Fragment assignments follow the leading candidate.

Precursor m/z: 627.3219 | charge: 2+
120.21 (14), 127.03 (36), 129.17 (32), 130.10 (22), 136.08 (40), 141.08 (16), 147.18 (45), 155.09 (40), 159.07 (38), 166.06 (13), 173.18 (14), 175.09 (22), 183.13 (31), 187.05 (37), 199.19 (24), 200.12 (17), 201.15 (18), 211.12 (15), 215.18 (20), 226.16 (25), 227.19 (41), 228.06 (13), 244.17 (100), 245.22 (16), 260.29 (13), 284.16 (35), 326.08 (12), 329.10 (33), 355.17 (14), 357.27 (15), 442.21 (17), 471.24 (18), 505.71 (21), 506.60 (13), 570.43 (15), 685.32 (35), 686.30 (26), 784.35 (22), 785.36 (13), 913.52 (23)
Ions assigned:
147.18  y_1 +K
260.29  y_2 +I
685.32  y_5 +EES(+79.97)
784.35  y_6 +V
913.52  y_7 +E
129.17  y_1-H2O
329.10  y_3-H3PO4
211.12  b_2-NH3
442.21  a_4
785.36  y_6 13C
Possible identities:
1. KVIEVEES(+79.97)IK, 95%
Modifications: phosphorylation on S8; Chemical formula: C52H93N12O21P; Source protein: Borealin (Cdca8, Q8BHX3); Measured neutral mass: 1252.629 Da; Order taken from the database: K1-I3, E6-S8

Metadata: Organism of origin: Mus musculus. Recorded on Orbitrap Fusion Lumos. MS2 resolution: low (0.5 m/z tolerance).